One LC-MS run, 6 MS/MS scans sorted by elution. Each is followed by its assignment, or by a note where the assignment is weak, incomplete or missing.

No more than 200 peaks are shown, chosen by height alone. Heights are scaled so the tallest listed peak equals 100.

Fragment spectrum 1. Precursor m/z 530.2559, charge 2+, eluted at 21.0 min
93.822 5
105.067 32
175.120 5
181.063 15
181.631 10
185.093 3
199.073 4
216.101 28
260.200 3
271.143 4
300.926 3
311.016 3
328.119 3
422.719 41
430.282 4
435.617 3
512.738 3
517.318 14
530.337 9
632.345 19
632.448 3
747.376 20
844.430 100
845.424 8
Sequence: SQPDDSAALR - 99%
Molecular formula: C42H70N14O18
Peak assignments: 175.12 [y1] | 199.07 [b2-NH3] | 216.10 [b2] | 328.12 [internal PDD] | 422.72 [y8++] | 430.28 [y4] | 517.32 [y5] | 632.35 [y6] | 747.38 [y7] | 844.43 [y8]

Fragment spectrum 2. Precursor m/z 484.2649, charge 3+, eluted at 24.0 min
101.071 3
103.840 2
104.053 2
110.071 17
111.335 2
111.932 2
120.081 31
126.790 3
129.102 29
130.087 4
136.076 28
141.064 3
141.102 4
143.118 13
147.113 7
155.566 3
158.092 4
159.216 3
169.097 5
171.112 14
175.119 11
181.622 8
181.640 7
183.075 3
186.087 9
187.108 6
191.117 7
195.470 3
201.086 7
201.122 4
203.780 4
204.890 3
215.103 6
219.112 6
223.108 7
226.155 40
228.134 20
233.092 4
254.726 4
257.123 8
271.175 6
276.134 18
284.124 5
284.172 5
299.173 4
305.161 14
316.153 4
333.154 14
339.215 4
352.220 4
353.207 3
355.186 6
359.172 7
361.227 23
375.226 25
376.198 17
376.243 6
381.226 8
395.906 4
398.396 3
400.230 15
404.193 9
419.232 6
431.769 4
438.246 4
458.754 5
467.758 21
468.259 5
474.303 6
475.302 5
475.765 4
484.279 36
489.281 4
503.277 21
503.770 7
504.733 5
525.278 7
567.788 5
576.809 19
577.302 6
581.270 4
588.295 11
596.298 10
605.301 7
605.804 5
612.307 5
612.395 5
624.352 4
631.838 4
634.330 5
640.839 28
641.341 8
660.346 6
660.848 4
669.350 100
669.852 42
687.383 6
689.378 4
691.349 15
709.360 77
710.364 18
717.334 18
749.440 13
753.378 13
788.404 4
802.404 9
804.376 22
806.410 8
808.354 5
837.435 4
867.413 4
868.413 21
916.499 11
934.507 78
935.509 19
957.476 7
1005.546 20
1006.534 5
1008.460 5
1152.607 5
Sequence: LGGAFAPKPSSGPHK - 99%
Molecular formula: C66H103N19O18
Peak assignments: 110.07 [immonium H] | 120.08 [immonium F] | 129.10 [y1-H2O] | 130.09 [y1-NH3] | 141.10 [internal AP-CO] | 143.12 [a2] | 147.11 [y1] | 169.10 [internal AP] | 171.11 [b2] | 186.09 [internal GGA] | 191.12 [y3++] | 219.11 [internal AF] | 226.16 [internal PK] | 228.13 [b3] | 271.18 [a4] | 276.13 [internal GAF] | 284.17 [y2] | 299.17 [b4] | 333.15 [internal GGAF] | 355.19 [y7++] | 381.23 [y3] | 419.23 [y8++] | 438.25 [y4] | 458.75 [y9-H2O++] | 467.76 [y9++] | 468.26 [y9++ isotope] | 503.28 [y10++] | 525.28 [y5] | 576.81 [y11++] | 612.31 [y6] | 631.84 [y13-H2O++] | 640.84 [y13++] | 641.34 [y13++ isotope] | 660.35 [y14-H2O++] | 660.85 [y14-H2O++ isotope] | 669.35 [y14++] | 669.85 [y14++ isotope] | 691.35 [y7-H2O] | 709.36 [y7] | 710.36 [y7 isotope] | 916.50 [y9-H2O] | 934.51 [y9] | 935.51 [y9 isotope] | 1005.55 [y10] | 1152.61 [y11]

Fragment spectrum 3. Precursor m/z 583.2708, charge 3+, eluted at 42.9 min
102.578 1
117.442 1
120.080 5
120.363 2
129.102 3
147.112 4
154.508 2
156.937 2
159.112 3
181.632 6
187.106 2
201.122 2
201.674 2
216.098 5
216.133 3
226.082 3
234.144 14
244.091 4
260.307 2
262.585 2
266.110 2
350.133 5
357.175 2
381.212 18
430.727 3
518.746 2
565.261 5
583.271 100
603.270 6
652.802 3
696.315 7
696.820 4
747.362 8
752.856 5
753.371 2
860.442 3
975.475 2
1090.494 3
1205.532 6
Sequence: NEISVDDDIGEEKER - 99%
Molecular formula: C70H114N20O32
Peak assignments: 159.11 [internal SV-CO] | 187.11 [internal SV] | 201.12 [internal IS] | 216.10 [a2] | 226.08 [b2-H2O] | 244.09 [b2] | 357.18 [b3] | 430.73 [y7++] | 583.27 [precursor+++] | 603.27 [y10++] | 652.80 [y11++] | 696.32 [y12++] | 696.82 [y12++ isotope] | 747.36 [y6] | 752.86 [y13++] | 860.44 [y7] | 975.48 [y8] | 1090.49 [y9] | 1205.53 [y10]

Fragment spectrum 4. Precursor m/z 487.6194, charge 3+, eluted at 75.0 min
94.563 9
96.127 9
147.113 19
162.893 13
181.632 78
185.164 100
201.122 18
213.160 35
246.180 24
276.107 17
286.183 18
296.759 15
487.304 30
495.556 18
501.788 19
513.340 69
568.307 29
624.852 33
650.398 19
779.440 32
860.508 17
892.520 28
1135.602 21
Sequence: IVLDQLEHPGIVK - 99%
Molecular formula: C67H113N17O19
Peak assignments: 147.11 [y1] | 185.16 [a2] | 213.16 [b2] | 246.18 [y2] | 501.79 [y9-H2O++] | 513.34 [y5] | 568.31 [y10++] | 624.85 [y11++] | 650.40 [y6] | 779.44 [y7] | 892.52 [y8] | 1135.60 [y10]

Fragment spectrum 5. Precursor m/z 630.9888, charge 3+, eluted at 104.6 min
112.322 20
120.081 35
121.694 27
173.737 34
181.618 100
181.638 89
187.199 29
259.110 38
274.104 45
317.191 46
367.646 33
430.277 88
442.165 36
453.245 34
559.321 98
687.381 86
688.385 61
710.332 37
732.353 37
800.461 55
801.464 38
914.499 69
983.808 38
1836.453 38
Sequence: ENSFLGTDINLQELAAR - 90%
Molecular formula: C81H131N23O29
Peak assignments: 120.08 [immonium F] | 274.10 [internal GTD] | 317.19 [y3] | 430.28 [y4] | 559.32 [y5] | 687.38 [y6] | 688.39 [y6 isotope] | 800.46 [y7] | 801.46 [y7 isotope] | 914.50 [y8]

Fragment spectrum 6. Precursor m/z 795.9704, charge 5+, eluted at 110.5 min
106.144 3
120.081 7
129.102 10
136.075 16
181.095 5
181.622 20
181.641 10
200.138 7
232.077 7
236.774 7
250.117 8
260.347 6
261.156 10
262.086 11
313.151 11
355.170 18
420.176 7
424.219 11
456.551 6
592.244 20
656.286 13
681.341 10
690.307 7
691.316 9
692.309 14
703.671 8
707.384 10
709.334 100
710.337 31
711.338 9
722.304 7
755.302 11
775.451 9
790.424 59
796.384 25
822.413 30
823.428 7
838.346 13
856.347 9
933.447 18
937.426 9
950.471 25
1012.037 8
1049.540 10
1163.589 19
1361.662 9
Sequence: M(ox)GGTTQYTVNNQMVNATLM(ox)NIADNPTNVQLPGMYNK - 50% / M(ox)GGTTQYTVNNQM(ox)VNATLMNIADNPTNVQLPGMYNK - 40%
The fragments leave the site open.
Peak assignments, taking the likeliest candidate: 129.10 [y1-H2O] | 136.08 [immonium Y] | 261.16 [y2] | 262.09 [b3] | 313.15 [internal NPT] | 355.17 [y6++] | 424.22 [y3] | 592.24 [b6] | 681.34 [y12++] | 692.31 [y6-NH3] | 709.33 [y6] | 710.34 [y6 isotope] | 711.34 [y6 2nd isotope] | 755.30 [b7] | 822.41 [y7] | 838.35 [b8-H2O] | 856.35 [b8] | 933.45 [y8-NH3] | 937.43 [b9-H2O] | 950.47 [y8] | 1049.54 [y9] | 1163.59 [y10] | 1361.66 [y12]

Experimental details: Biological source: Arabidopsis thaliana. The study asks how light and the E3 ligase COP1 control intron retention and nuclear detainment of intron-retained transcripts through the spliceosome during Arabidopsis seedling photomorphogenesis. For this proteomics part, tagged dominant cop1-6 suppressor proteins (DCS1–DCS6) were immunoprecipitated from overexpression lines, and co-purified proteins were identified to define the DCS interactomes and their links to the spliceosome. Immunoprecipitation of tagged DCS proteins, on-bead Lys-C/trypsin digestion, StageTip cleanup; Easy-nLC 1200 with a 35 cm C18 column, 75 min gradient; Orbitrap Eclipse DDA with HCD fragmentation and ion-trap MS2. The digesting enzyme was trypsin. Dissociation method: HCD.